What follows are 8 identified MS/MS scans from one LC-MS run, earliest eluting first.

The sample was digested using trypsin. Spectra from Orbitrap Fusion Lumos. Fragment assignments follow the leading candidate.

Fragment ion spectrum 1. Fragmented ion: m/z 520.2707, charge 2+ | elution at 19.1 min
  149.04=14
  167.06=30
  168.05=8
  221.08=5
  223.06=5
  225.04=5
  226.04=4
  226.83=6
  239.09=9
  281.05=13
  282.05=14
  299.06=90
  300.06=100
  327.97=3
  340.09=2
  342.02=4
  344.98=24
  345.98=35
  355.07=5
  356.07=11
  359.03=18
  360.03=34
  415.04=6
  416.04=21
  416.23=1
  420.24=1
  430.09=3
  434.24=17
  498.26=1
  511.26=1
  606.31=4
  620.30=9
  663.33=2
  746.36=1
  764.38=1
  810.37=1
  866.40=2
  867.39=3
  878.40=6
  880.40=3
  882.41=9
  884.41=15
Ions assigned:
  416.23 y4-18
  420.24 b1
  434.24 y4
  511.26 precursor-18^2+
  606.31 b3
  620.30 y6
  663.33 b4
  746.36 b5-18
  764.38 b5
Candidate: (+304.21)-DADGTTR
Assignment confidence: 90%
Molecular formula: C35[13C]7H71N11[15N]2O17; Theoretical neutral mass: 1038.5266 Da; Share of listed intensity explained: 7%

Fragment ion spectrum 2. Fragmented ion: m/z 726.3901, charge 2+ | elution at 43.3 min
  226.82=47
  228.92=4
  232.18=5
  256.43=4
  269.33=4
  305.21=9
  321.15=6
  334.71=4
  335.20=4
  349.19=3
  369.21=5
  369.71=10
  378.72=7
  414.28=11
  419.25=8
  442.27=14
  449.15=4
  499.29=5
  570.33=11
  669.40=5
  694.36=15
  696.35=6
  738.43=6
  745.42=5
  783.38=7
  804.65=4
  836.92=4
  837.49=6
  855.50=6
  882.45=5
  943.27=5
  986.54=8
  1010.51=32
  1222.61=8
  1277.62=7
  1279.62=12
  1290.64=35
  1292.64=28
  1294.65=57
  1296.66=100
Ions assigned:
  305.21 tag ion
  321.15 y2-17
  369.71 b5-18^2+
  378.72 b5^2+
  414.28 a1
  419.25 b6-18^2+
  442.27 b1
  499.29 b2
  570.33 b3
  669.40 b4
  696.35 y5
  738.43 b5-18
  783.38 y6
  837.49 b6-18
  855.50 b6
  882.45 y7
  986.54 b7
  1010.51 y9
Candidate: (+304.21)-HGAVSVMQYR
Assignment confidence: 99%
Molecular formula: C57[13C]7H103N17[15N]2O17S; Theoretical neutral mass: 1450.7676 Da; Share of listed intensity explained: 31%

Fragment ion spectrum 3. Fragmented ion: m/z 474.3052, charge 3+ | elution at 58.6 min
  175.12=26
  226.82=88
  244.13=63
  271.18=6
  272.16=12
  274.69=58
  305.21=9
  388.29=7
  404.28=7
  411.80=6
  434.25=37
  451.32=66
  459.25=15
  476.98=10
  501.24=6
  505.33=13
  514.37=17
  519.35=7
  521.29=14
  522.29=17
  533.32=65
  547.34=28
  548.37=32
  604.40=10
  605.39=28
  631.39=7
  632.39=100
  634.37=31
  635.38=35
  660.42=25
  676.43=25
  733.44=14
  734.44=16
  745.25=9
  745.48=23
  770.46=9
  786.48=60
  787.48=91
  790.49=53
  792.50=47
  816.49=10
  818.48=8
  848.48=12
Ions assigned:
  274.69 y2^2+
  305.21 tag ion
  434.25 b1
  451.32 y1
  505.33 a2
  533.32 b2
  548.37 y2
  604.40 a3
  605.39 y3
  632.39 b3
  676.43 y4
  745.48 b4
Candidate: (+304.21)-EVVIAGPK(+304.21)
Assignment confidence: 99%
Molecular formula: C53[13C]14H115N11[15N]4O17; Theoretical neutral mass: 1419.8946 Da; Share of listed intensity explained: 38%

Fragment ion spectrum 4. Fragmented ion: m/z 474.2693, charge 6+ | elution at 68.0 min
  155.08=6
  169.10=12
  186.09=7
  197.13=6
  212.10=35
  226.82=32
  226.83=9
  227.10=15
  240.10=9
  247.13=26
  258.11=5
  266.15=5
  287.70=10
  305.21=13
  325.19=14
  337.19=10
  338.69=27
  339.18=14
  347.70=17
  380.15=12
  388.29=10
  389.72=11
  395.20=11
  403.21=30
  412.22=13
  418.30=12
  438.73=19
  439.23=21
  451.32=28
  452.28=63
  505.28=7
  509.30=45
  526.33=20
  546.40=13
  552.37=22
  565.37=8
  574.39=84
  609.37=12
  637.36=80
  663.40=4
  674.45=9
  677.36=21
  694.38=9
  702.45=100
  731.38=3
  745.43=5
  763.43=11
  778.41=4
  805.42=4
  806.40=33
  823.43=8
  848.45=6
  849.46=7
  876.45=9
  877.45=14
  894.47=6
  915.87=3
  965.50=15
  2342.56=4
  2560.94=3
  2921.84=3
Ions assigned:
  240.10 int(GEA-18)
  258.11 int(GEA)
  266.15 int(PAP)
  305.21 tag ion
  337.19 int(APAP)
  395.20 int(PAPE)
  451.32 y1
  452.28 b1
  505.28 int(PAPAPA)
  509.30 b2
  552.37 y2
  609.37 a3
  637.36 b3
  663.40 y3-17
  677.36 b4-17
  694.38 b4
  805.42 b5-18
  806.40 b5-17
  823.43 b5
  876.45 b6-18
  894.47 b6
  965.50 b7
Candidate: (+304.21)-FGQGEAAPVVAPAPAPAPEVQTK(+304.21)
Assignment confidence: 90%
Molecular formula: C117[13C]14H208N28[15N]4O37; Theoretical neutral mass: 2839.5729 Da; Share of listed intensity explained: 39%

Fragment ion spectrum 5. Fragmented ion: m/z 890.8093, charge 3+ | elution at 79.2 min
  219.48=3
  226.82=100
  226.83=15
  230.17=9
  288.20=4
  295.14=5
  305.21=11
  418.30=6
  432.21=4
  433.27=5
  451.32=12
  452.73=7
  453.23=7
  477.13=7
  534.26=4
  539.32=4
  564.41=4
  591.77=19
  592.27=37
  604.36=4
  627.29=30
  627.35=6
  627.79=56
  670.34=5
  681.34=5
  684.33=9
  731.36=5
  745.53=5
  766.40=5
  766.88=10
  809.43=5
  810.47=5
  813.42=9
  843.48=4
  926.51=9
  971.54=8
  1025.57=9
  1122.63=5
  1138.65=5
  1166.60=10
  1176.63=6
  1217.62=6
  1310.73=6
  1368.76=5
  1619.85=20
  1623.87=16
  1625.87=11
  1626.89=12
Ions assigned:
  305.21 tag ion
  433.27 b1
  627.35 y6
  731.36 b11^2+
  766.40 b4
  766.88 b12^2+
  813.42 y8
  926.51 y9
  1025.57 y10
  1138.65 y11
  1166.60 b8
  1310.73 y13
Candidate: (+304.21)-QGFELDATHGTAIVLGEAGINPR
Assignment confidence: 90%
Molecular formula: C111[13C]7H189N31[15N]2O37; Theoretical neutral mass: 2669.4098 Da; Share of listed intensity explained: 16%

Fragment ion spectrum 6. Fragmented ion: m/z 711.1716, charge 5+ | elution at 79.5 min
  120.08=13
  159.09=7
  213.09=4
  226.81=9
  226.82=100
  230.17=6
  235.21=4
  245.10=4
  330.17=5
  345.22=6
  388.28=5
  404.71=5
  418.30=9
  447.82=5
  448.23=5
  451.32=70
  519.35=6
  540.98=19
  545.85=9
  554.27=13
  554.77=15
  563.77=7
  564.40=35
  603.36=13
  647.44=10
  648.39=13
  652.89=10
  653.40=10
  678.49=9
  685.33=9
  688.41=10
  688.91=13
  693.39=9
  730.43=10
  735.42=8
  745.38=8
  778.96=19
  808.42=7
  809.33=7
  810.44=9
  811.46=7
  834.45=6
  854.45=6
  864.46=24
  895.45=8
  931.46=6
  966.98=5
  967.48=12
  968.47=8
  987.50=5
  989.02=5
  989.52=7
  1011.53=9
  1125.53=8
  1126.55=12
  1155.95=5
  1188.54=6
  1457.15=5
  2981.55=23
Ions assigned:
  120.08 imm. F
  159.09 imm. W
  345.22 y3
  418.30 b1
  519.35 b2
  545.85 y7^2+
  603.36 y8^2+
  648.39 b3
  652.89 y9^2+
  653.40 y9^2+ 13C
  688.41 y10^2+
  688.91 y10^2+ 13C
  735.42 b4
  864.46 b5
  966.98 b13^2+
  967.48 b13^2+ 13C
  989.02 y15^2+
  989.52 y15^2+ 13C
  1011.53 b6
Candidate: (+304.21)-ITESEFLWQHNQDPM(+15.99)AVDK(+304.21)LAEGIR
Assignment confidence: 99%
Molecular formula: C145[13C]14H249N37[15N]4O48S; Theoretical neutral mass: 3550.8375 Da; Share of listed intensity explained: 27%

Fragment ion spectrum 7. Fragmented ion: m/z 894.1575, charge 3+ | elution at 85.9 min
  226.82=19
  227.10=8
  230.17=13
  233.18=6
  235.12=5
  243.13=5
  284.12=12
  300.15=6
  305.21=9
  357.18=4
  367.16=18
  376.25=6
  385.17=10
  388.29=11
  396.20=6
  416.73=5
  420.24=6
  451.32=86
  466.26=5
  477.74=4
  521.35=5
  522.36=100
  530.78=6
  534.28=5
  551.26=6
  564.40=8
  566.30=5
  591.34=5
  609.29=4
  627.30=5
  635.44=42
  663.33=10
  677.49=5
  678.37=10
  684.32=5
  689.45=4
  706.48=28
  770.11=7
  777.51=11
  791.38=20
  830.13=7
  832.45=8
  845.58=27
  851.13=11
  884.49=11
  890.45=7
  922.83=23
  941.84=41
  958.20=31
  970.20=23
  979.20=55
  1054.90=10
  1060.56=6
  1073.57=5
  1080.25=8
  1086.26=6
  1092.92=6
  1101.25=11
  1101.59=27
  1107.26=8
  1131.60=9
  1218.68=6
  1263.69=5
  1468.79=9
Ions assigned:
  305.21 tag ion
  420.24 b1
  451.32 y1
  564.40 y2
  677.49 y3
  832.45 b5
  845.58 y5
  1060.56 b7
  1131.60 b8
Candidate: (+304.21)-DAINNVEAYFEQHPALLK(+304.21)
Assignment confidence: 90%
Molecular formula: C110[13C]14H192N26[15N]4O35; Theoretical neutral mass: 2679.4517 Da; Share of listed intensity explained: 18%

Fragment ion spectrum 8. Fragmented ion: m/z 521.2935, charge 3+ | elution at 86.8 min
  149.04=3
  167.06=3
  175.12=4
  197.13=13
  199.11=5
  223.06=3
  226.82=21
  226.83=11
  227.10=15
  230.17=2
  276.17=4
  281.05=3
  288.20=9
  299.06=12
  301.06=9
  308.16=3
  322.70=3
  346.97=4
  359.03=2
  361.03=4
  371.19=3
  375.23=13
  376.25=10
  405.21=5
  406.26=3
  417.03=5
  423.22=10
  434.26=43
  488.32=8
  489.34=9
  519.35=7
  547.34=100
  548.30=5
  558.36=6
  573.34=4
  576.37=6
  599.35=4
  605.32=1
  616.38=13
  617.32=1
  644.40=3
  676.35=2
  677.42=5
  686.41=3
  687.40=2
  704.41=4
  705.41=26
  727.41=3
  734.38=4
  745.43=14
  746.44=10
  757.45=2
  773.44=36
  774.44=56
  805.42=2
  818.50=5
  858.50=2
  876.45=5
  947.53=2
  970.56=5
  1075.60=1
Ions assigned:
  175.12 y1
  288.20 y2
  548.30 b3
  573.34 y5
  686.41 y6
  734.38 b4
  757.45 y7
  805.42 b5
  876.45 b6
Candidate: (+304.21)-GEGWAAIVADLR
Assignment confidence: 90%
Molecular formula: C64[13C]7H113N17[15N]2O20; Theoretical neutral mass: 1560.8585 Da; Share of listed intensity explained: 6%
Probable co-eluting peptide: (+304.21)-ALSELEQIVTR [z=3] - y2 276.17, y3 375.23, y4 488.32, b2 489.34, b3 576.37, y5 616.38, b4 705.41, b5 818.50, y7 858.50, b6 947.53, b7 1075.60